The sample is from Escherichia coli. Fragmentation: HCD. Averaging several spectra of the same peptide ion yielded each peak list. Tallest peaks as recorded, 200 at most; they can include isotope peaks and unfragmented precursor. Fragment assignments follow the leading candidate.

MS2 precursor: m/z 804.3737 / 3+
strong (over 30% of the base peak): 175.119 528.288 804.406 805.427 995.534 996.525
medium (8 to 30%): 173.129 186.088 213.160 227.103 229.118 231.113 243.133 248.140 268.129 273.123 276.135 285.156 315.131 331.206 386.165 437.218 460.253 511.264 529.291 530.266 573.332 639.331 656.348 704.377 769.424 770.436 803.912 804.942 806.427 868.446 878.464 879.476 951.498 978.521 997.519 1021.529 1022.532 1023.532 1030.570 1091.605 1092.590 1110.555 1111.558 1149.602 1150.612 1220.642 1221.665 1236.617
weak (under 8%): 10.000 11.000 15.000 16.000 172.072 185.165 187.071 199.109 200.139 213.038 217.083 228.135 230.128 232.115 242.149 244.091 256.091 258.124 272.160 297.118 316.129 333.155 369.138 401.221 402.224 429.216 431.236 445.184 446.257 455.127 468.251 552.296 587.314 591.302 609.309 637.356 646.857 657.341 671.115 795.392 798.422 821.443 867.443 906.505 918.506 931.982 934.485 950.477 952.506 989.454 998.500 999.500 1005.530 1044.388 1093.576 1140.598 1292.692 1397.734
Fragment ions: [(175.119, "y1"), (331.206, "y3"), (460.253, "y4"), (573.332, "y5"), (704.377, "y6"), (918.506, "y8"), (1005.530, "y9"), (1092.590, "y10"), (1149.602, "y11"), (1236.617, "y12"), (867.443, "y17-18^2+"), (1111.558, "y21-17^2+"), (268.129, "b3-18"), (1044.388, "b10-18"), (1093.576, "y10 isotope"), (1150.612, "y11 isotope")]
Best match: N(+0.98)GLC(+57.02)VDEN(+0.98)GTLSGSSLTMIEGVR
Certainty: 90%
Modifications: deamidation on N1, carbamidomethylation on C4 and deamidation on N8 | Calculated monoisotopic mass: 2410.0992 Da | Explained intensity: 17% | Bonds covered: 10 of 22 | Residues whose order the peaks leave open: N1-L11, L16-T17, G21-V22